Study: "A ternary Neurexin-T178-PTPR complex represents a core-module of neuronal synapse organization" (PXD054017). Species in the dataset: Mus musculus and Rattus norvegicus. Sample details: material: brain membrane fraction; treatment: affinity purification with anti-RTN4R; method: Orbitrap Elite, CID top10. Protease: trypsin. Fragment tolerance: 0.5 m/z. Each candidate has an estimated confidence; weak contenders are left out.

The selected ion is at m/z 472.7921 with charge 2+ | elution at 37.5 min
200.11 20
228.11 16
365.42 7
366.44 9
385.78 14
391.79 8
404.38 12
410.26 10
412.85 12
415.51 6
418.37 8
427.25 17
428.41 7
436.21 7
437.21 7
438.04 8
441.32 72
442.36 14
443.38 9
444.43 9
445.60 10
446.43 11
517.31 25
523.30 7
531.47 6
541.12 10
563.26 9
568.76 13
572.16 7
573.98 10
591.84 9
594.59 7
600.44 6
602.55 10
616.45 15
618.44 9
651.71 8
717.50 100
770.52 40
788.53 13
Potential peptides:
- (+57.02)-VATVLASVK (likely)
Precursor neutral mass: 943.570 Da
Assignments:
200.11	a2
228.11	b2
404.38	y4
410.26	b4-H2O
517.31	y5
523.30	b5-H2O
594.59	b6-H2O
616.45	y6
717.50	y7
770.52	a8 or y8-H2O
788.53	y8